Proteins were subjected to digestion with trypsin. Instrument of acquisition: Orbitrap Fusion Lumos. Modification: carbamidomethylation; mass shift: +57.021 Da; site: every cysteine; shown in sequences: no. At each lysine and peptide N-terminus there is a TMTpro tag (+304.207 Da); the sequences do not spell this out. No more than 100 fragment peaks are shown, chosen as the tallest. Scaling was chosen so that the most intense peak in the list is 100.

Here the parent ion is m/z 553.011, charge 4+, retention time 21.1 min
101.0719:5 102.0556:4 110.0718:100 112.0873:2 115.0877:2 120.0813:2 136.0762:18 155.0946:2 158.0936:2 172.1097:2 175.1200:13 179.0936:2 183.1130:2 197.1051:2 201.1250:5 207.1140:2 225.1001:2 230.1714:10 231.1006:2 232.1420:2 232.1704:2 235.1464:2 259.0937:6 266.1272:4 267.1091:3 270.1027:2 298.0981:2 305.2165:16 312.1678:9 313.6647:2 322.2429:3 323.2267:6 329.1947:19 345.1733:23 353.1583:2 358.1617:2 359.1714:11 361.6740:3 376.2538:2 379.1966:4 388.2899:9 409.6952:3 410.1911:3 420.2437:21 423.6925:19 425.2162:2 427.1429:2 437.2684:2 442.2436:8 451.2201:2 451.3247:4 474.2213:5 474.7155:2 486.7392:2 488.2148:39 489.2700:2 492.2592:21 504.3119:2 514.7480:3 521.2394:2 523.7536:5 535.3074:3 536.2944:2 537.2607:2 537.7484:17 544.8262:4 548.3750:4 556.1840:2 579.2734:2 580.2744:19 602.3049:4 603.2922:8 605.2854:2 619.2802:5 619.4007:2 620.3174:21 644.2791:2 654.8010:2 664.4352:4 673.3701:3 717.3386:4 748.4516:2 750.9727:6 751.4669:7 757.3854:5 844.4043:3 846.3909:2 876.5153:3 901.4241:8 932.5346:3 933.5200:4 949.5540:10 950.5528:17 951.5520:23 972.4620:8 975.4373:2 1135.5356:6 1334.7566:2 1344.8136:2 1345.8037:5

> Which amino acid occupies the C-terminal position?
Arginine [R].

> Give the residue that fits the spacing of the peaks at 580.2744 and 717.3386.
It works out to 137.0642, which fits histidine (H) (residue mass 137.0589).

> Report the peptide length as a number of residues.
The peptide is 16 residues long.

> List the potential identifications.
* DCHEEVYAGSHQYPGR (prob. 0.99)

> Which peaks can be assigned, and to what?
101.0719 (imm Q) | 102.0556 (imm E) | 110.0718 (imm H) | 112.0873 (imm R-NH3) | 136.0762 (imm Y) | 158.0936 (y1-NH3+) | 175.1200 (y1+) | 197.1051 (SH-CO internal) | 225.1001 (SH internal) | 231.1006 (EE-CO internal) | 232.1420 (y2+) | 259.0937 (EE internal) | 266.1272 (HQ internal) | 267.1091 (HE internal) | 270.1027 (CH-CO internal) | 298.0981 (CH internal) | 305.2165 (cleaved tag) | 312.1678 (y3-NH3+) | 329.1947 (y3+) | 353.1583 (SHQ internal) | 358.1617 (EEV internal) | 359.1714 (b3++) | 379.1966 (y6++) | 420.2437 (b1+) | 423.6925 (b4++) | 427.1429 (CHE internal) | 451.2201 (y8++) | 486.7392 (y9++) | 488.2148 (b5++) | 492.2592 (y4+) | 537.7484 (b6++) | 556.1840 (CHEE internal) | 580.2744 (b2+) | 603.2922 (y5-NH3+) | 619.2802 (b7++) | 620.3174 (y5+) | 654.8010 (b8++) | 717.3386 (b3+) | 757.3854 (y6+) | 844.4043 (y7+) | 901.4241 (y8+) | 972.4620 (y9+) | 1135.5356 (y10+)

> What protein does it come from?
Golgi resident protein GCP60 (Acbd3, Q8BMP6), residues 483 to 498.